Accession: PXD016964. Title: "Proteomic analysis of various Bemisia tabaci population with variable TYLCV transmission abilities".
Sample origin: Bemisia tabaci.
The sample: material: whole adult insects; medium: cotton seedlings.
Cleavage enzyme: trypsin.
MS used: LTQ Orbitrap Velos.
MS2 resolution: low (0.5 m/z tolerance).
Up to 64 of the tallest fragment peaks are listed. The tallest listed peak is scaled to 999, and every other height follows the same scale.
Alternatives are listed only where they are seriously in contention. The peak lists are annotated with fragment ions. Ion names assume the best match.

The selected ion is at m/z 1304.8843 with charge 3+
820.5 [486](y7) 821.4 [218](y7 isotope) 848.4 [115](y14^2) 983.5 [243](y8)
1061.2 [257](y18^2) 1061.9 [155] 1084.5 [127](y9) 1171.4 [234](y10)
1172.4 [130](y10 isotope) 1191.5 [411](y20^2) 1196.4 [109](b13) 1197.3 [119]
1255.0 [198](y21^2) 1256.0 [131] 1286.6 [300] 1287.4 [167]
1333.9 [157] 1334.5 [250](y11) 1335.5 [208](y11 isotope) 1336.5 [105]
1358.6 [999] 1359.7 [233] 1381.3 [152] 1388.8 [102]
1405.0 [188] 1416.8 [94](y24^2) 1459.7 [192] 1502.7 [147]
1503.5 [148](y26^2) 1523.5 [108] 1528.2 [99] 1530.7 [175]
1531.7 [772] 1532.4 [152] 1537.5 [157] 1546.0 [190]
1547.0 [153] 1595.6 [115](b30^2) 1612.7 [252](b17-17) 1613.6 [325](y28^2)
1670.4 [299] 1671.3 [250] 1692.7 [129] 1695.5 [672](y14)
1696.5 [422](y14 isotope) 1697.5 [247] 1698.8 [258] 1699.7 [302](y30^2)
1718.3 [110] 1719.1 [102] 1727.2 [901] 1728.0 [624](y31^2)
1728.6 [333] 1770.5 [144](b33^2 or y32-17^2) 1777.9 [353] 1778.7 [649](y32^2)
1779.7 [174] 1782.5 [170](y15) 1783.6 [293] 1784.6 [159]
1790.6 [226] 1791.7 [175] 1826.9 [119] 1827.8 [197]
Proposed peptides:
  SGIVTGGDYGSSDGC[Trioxidation]KPYPIQSPC[Methylthio]DYSTYPNSC[Methylthio]ILK, 85%
Calculated monoisotopic mass: 3911.6345 Da
Explained intensity: 43%
Cleavages seen: 18 of 35
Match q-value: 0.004
From protein: Peptidase C1A papain C-terminal domain-containing protein (BEMITA_LOCUS4809, A0A9P0A6G3)